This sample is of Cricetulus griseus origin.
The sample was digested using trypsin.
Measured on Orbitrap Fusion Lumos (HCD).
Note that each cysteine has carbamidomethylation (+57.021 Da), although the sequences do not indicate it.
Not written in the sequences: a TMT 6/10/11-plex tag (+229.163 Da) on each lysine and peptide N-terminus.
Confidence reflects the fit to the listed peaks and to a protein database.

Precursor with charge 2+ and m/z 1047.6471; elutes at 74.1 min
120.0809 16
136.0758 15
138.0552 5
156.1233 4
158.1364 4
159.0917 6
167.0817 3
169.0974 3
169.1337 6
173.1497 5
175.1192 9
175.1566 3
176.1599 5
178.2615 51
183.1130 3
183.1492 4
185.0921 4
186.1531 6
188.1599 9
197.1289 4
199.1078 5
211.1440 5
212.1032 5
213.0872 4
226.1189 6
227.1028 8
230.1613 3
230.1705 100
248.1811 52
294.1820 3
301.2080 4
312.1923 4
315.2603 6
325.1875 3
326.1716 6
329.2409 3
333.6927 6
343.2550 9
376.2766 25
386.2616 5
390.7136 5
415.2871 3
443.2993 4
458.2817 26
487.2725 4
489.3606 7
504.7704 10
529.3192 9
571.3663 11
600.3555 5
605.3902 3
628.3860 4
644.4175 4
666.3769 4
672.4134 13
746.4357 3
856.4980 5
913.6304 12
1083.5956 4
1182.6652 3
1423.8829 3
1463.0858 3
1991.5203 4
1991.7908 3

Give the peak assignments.
y1 = 376.2766; y2 = 489.3606; y6 = 913.6304; b1 = 343.2550; b2 = 458.2817; b3 = 571.3663; b4 = 672.4134; b6 = 856.4980; a1 = 315.2603; a4 = 644.4175; whole tag = 230.1705

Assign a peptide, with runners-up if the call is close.
LDLTPSPEVPLTILK [confident]

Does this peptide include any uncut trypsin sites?
Zero.

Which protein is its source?
Legumain (Lgmn, G3I1H5), residues 307 to 321.

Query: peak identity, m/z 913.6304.
You are looking at y6 at m/z 913.6304, which corresponds to the last 6 residues (PLTILK), charge 1+.

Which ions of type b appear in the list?
b1, b2, b3, b4 and b6.